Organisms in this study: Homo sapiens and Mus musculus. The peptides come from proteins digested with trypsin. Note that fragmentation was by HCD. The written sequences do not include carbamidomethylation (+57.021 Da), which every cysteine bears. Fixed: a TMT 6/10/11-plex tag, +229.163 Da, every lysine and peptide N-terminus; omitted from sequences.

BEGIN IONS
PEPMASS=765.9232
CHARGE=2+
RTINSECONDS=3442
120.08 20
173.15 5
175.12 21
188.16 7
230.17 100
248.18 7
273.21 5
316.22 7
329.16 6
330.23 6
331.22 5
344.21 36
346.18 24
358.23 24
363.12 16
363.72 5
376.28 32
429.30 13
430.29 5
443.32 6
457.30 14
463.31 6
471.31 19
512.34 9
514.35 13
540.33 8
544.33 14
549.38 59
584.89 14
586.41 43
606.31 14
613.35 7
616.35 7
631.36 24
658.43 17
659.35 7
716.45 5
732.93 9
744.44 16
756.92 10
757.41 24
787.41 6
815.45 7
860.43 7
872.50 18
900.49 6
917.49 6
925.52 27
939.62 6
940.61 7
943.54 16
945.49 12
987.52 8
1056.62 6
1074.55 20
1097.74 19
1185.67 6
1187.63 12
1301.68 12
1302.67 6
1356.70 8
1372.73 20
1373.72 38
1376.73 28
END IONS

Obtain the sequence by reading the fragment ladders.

For precursor m/z 765.9232 and charge 2+: neutral mass 1529.832 Da.

Reading the y ions from the C-terminus, with water plus a proton (19.018) as the start:
y1 175.12: +156.10 = R
y3 346.18: +171.06 = a gap that may be G + N (this step gives no order)
y ion 659.35: +313.17 = residues not identified by this step
y ion 787.41: +128.06 = Q
y ion 900.49: +113.08 = L/I
y ion 987.52: +87.03 = S
y ion 1074.55: +87.03 = S
y ion 1187.63: +113.08 = L/I
What is left from the last y ion to MH+: 343.21 = N with the terminal +229.16

b series, N-terminal end first, starting from the mass of a proton (1.007):
b1 344.21: +343.20 = N with the terminal +229.16
b2 457.30: +113.09 = L/I
b3 544.33: +87.03 = S
b4 631.36: +87.03 = S
b5 744.44: +113.08 = L/I
b6 872.50: +128.06 = Q
b7 943.54: +71.04 = A
b8 1056.62: +113.08 = L/I
b9 1185.67: +129.05 = E
From the final b ion to the whole peptide (MH+ minus water): 327.16 = residues not identified by this step

What the steps support is NLSSLQALE[171.06 Da]R; they leave the rest open. L stands for leucine or isoleucine, which have the same mass.

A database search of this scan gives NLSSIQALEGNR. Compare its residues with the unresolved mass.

GN weighs 171.064, for the gap of 171.06.
Whole peptide: calculated 1529.836 Da, measured 1529.832.

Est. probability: 0.99
Annotation: y1 175.12, whole tag 230.17, a1 316.22, y3-NH3 329.16, b1 344.21, y3 346.18, a2 429.30, b2 457.30, b3 544.33, b4-H2O 613.35, b4 631.36, y6 659.35, a5 716.45, b5 744.44, parent-H2O++ 756.92, parent-NH3++ 757.41, y7 787.41, b6 872.50, y8 900.49, b7 943.54, y9 987.52, b8 1056.62, y10 1074.55, b9 1185.67, y11 1187.63